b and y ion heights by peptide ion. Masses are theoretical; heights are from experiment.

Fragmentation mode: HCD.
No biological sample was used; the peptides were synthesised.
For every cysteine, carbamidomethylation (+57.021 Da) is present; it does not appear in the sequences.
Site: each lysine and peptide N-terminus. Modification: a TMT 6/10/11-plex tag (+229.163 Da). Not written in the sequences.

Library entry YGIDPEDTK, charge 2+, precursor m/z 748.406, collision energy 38
Peak: 376.276 / 14 (y1)
Peak: 393.234 / 19 (b1)
Peak: 450.255 / 24 (b2)
Peak: 477.323 / 54 (y2)
Peak: 563.339 / 12 (b3)
Peak: 592.350 / 11 (y3)
Peak: 678.366 / 100 (b4)
Peak: 721.393 / 3 (y4)
Peak: 775.419 / 1 (b5)
Peak: 818.446 / 81 (y5)
Peak: 904.461 / 3 (b6)
Peak: 933.473 / 6 (y6)
Peak: 1019.488 / 9 (b7)
Peak: 1103.578 / 5 (y8)
Peak: 1120.536 / 1 (b8)

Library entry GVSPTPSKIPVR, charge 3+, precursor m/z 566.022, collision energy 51
Peak: 175.119 / 58 (y1)
Peak: 186.124 / 1 (y3^2)
Peak: 274.187 / 3 (y2)
Peak: 287.192 / 52 (b1)
Peak: 371.240 / 32 (y3)
Peak: 386.260 / 59 (b2)
Peak: 473.292 / 100 (b3)
Peak: 484.324 / 9 (y4)
Peak: 513.337 / 6 (y7^2)
Peak: 570.345 / 2 (b4)
Peak: 606.871 / 6 (b8^2)
Peak: 655.903 / 1 (y10^2)
Peak: 671.393 / 18 (b5)
Peak: 841.582 / 1 (y5)
Peak: 855.477 / 5 (b7)
Peak: 928.614 / 3 (y6)
Peak: 1025.667 / 12 (y7)
Peak: 1126.715 / 1 (y8)
Peak: 1223.767 / 4 (y9)
Peak: 1310.799 / 2 (y10)

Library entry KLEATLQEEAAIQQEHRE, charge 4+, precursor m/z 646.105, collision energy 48
Peak: 148.060 / 1 (y1)
Peak: 294.218 / 10 (b1^2)
Peak: 304.162 / 13 (y2)
Peak: 350.760 / 10 (b2^2)
Peak: 415.281 / 54 (b3^2)
Peak: 441.220 / 30 (y3)
Peak: 450.800 / 45 (b4^2)
Peak: 501.323 / 100 (b5^2)
Peak: 557.865 / 43 (b6^2)
Peak: 570.263 / 7 (y4)
Peak: 587.428 / 8 (b1)
Peak: 621.895 / 40 (b7^2)
Peak: 686.416 / 19 (b8^2)
Peak: 698.322 / 9 (y5)
Peak: 700.512 / 3 (b2)
Peak: 750.937 / 8 (b9^2)
Peak: 786.456 / 1 (b10^2)
Peak: 826.380 / 8 (y6)
Peak: 829.555 / 5 (b3)
Peak: 900.592 / 5 (b4)
Peak: 939.464 / 4 (y7)
Peak: 1001.640 / 7 (b5)
Peak: 1010.501 / 3 (y8)
Peak: 1081.538 / 2 (y9)
Peak: 1114.724 / 4 (b6)

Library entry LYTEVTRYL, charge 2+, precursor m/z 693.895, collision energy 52
Peak: 132.102 / 5 (y1)
Peak: 295.165 / 14 (y2)
Peak: 343.254 / 100 (b1)
Peak: 451.266 / 6 (y3)
Peak: 506.318 / 64 (b2)
Peak: 552.314 / 5 (y4)
Peak: 607.365 / 46 (b3)
Peak: 651.382 / 5 (y5)
Peak: 736.408 / 52 (b4)
Peak: 780.425 / 2 (y6)
Peak: 835.476 / 4 (b5)
Peak: 881.473 / 2 (y7)
Peak: 936.524 / 2 (b6)

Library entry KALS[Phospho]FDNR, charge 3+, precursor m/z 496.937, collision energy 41
Peak: 175.119 / 20 (y1)
Peak: 289.162 / 100 (y2)
Peak: 294.218 / 11 (b1^2)
Peak: 329.736 / 15 (b2^2)
Peak: 386.278 / 12 (b3^2)
Peak: 404.189 / 2 (y3)
Peak: 551.257 / 2 (y4)
Peak: 587.428 / 2 (b1)
Peak: 600.825 / 1 (b6^2)

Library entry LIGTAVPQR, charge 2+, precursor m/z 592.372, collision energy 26
Peak: 175.119 / 42 (y1)
Peak: 343.254 / 65 (b1)
Peak: 400.230 / 28 (y3)
Peak: 456.338 / 42 (b2)
Peak: 499.299 / 6 (y4)
Peak: 513.360 / 8 (b3)
Peak: 614.407 / 10 (b4)
Peak: 671.383 / 7 (y6)
Peak: 685.445 / 39 (b5)
Peak: 728.405 / 50 (y7)
Peak: 784.513 / 100 (b6)
Peak: 841.489 / 66 (y8)
Peak: 1009.624 / 23 (b8)

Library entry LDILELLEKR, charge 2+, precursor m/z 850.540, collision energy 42
Peak: 175.119 / 24 (y1)
Peak: 343.254 / 22 (b1)
Peak: 444.297 / 3 (y5^2)
Peak: 458.281 / 100 (b2)
Peak: 532.377 / 37 (y2)
Peak: 571.365 / 23 (b3)
Peak: 621.903 / 7 (y8^2)
Peak: 661.419 / 4 (y3)
Peak: 679.416 / 1 (y9^2)
Peak: 684.449 / 17 (b4)
Peak: 763.484 / 3 (b9^2)
Peak: 774.503 / 5 (y4)
Peak: 813.492 / 34 (b5)
Peak: 887.588 / 13 (y5)
Peak: 926.576 / 18 (b6)
Peak: 1016.630 / 7 (y6)
Peak: 1039.660 / 9 (b7)
Peak: 1129.714 / 12 (y7)
Peak: 1168.703 / 7 (b8)
Peak: 1242.798 / 24 (y8)
Peak: 1357.825 / 13 (y9)

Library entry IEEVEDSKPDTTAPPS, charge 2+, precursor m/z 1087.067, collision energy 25
Peak: 203.103 / 3 (y2)
Peak: 300.155 / 71 (y3)
Peak: 343.254 / 3 (b1)
Peak: 371.193 / 2 (y4)
Peak: 472.297 / 3 (b2)
Peak: 573.288 / 1 (y6)
Peak: 601.339 / 2 (b3)
Peak: 694.887 / 6 (b8^2)
Peak: 700.408 / 3 (b4)
Peak: 785.368 / 7 (y8)
Peak: 800.927 / 38 (b10^2)
Peak: 829.450 / 3 (b5)
Peak: 851.451 / 3 (b11^2)
Peak: 901.975 / 14 (b12^2)
Peak: 937.493 / 100 (b13^2)
Peak: 944.477 / 15 (b6)
Peak: 986.020 / 13 (b14^2)
Peak: 1031.509 / 1 (b7)
Peak: 1034.546 / 6 (b15^2)
Peak: 1229.657 / 7 (y10)
Peak: 1388.767 / 5 (b8)
Peak: 1873.979 / 2 (b13)